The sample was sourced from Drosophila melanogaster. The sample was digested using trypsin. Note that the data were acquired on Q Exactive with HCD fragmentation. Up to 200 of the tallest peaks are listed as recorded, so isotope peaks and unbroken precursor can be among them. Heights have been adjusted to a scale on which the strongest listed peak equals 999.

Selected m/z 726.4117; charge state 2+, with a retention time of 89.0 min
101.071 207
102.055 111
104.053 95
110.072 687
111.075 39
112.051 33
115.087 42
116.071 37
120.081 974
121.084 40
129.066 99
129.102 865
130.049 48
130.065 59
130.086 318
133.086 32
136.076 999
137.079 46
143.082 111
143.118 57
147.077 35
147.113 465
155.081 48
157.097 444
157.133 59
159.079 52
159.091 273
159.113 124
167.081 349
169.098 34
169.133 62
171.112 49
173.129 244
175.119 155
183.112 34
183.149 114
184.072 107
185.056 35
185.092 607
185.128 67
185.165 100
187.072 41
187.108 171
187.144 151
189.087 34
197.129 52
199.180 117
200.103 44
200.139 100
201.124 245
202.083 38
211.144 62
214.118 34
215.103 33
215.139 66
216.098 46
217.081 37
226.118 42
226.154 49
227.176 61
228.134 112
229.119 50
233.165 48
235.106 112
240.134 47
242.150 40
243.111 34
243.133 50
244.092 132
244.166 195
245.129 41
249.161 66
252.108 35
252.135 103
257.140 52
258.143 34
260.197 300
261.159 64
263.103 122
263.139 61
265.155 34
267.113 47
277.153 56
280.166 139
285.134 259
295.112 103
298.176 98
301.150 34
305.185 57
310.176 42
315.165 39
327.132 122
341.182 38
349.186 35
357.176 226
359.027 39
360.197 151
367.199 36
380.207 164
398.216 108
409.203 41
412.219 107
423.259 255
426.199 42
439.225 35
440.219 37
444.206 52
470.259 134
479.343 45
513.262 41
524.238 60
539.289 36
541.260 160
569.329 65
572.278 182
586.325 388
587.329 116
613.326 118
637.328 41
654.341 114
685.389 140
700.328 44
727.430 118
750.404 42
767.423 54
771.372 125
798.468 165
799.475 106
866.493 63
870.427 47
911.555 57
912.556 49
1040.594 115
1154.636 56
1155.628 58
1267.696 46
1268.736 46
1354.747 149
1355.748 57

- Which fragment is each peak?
  102.055: immonium E, 129.102: y1-H2O, 130.086: y1-NH3, 136.076: immonium Y, 137.079: immonium Y iso1, 147.113: y1, 157.097: a2, 167.081: b2-H2O, 185.092: b2, 260.197: y2, 280.166: b3-H2O, 298.176: b3, 315.165: int. SLN, 357.176: int. LNE, 412.219: b4, 423.259: y3, 426.199: int. VYY, 440.219: int. YYL, 444.206: int. SLNE, 470.259: int. LNEL, 513.262: a5, 524.238: b5-NH3, 541.260: b5, 586.325: y4, 587.329: y4 iso1, 637.328: b6-NH3, 654.341: b6, 685.389: y5, 750.404: b7-NH3, 767.423: b7, 798.468: y6, 799.475: y6 iso1, 866.493: b8, 911.555: y7, 912.556: y7 iso1, 1040.594: y8, 1154.636: y9, 1354.747: y11, 1355.748: y11 iso1

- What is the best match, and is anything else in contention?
  PSLNELLVYYLK
Estimated confidence: firm, 99%